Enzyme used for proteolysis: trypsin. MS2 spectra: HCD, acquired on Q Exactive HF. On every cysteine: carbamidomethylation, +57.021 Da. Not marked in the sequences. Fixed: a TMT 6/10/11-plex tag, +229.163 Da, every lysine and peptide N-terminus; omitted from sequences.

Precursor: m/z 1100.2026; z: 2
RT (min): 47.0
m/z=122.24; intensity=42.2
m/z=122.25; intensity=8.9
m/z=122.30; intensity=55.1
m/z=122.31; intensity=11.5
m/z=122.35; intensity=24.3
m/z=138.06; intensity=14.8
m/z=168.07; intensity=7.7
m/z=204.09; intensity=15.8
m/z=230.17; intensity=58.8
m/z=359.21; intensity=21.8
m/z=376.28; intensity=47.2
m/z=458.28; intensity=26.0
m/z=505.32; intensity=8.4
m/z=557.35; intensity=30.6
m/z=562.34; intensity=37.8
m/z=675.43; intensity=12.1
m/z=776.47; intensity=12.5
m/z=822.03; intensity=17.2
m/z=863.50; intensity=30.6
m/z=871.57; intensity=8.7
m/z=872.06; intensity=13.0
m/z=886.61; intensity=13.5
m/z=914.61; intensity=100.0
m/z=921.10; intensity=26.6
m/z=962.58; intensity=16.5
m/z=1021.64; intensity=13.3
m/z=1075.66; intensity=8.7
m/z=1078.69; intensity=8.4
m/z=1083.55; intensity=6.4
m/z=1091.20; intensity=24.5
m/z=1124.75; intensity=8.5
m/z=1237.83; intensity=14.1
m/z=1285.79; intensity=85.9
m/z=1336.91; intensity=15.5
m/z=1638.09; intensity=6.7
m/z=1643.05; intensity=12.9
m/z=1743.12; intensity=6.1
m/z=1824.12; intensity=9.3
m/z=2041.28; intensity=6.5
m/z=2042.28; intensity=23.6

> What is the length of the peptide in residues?
Residues: 14.

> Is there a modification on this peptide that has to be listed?
Negative.

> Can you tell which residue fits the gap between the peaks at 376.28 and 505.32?
Measured gap 129.04 versus residue mass 129.04: a match to glutamate (E).

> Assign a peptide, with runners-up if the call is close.
EVVKPLLVSTLGEK (0.99)

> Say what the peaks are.
mz,ion
376.28,y1+
505.32,y2+
562.34,y3+
675.43,y4+
776.47,y5+
863.50,y6+
962.58,y7+
1075.66,y8+
1285.79,y10+
1643.05,y11+
822.03,y11++
871.57,y12++
921.10,y13++
359.21,b1+
458.28,b2+
557.35,b3+
914.61,b4+
1124.75,b6+
1237.83,b7+
1336.91,b8+
1824.12,b13+
886.61,a4+
1091.20,precursor-H2O++
230.17,whole tag
872.06,y12++ 13C